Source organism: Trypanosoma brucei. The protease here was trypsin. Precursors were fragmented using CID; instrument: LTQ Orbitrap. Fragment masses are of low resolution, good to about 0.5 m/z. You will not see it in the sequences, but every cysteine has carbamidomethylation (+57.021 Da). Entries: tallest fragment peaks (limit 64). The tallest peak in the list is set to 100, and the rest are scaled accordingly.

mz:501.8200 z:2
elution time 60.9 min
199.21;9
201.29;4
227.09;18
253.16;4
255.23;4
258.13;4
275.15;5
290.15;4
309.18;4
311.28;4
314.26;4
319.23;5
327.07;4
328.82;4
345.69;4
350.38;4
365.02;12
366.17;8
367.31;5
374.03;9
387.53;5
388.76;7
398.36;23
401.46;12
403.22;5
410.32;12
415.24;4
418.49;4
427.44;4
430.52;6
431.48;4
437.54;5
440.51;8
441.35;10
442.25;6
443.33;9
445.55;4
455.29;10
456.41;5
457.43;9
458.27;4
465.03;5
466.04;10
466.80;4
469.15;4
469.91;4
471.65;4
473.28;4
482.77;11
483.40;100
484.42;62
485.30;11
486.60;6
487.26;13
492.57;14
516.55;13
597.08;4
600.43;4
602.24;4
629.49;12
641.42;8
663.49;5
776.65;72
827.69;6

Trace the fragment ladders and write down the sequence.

The neutral mass calculated from the precursor m/z 501.8200 and charge 2+ is 1001.625 Da.

y ladder (C-terminus first), start = water + proton (19.018):
y ion 401.46: +382.44 = an unassigned stretch
y ion 516.55: +115.09 = D
y ion 629.49: +112.94 = L/I
y ion 776.65: +147.16 = F
Delta mass, final y ion to intact peptide (MH+): 225.98 = a gap consistent with E + P, or L/I + L/I

Here is the b series, read from the N-terminus and starting from a proton (1.007):
b2 227.09: +226.08 = a gap consistent with E + P, or L/I + L/I
b4 487.26: +260.17 = a gap consistent with E + M, or F + L/I, or L/I + M(+15.99), or P + Y

That gives [226.08 Da]FLD[382.44 Da]; these steps do not settle the rest. L = Leu or Ile.

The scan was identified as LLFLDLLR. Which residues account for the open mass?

The gap of 226.08 is LL, calculated 226.168.
The gap of 382.44 is LLR, calculated 382.269.
Peptide mass: 1001.627 Da (calculated).

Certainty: secure
Matched peaks:
- y3, 401.46
- y4, 516.55
- y5, 629.49
- y6, 776.65
- b2, 227.09
- b4, 487.26
- a2, 199.21